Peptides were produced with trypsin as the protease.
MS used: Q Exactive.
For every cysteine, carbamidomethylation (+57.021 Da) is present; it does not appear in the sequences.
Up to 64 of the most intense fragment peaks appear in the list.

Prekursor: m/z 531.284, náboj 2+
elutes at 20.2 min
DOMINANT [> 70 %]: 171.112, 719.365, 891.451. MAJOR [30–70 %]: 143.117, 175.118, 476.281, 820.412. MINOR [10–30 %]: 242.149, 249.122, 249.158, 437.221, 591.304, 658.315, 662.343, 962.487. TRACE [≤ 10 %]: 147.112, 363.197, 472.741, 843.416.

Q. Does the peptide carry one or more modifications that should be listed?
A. Nope.

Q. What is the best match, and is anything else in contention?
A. VAATGADLTSR
Estimated probability: 99%
Competing matches: none close

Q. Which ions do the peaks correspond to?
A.
143.117 → a2
171.112 → b2
175.118 → y1
242.149 → b3
363.197 → y3
437.221 → y9-H2O(2+)
472.741 → y10-H2O(2+)
476.281 → y4
591.304 → y5
662.343 → y6
719.365 → y7
820.412 → y8
891.451 → y9
962.487 → y10

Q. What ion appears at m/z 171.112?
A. m/z 171.112 is identified as b2, representing the first 2 residues (VA), charge 1+.

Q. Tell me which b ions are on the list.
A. b2 and b3.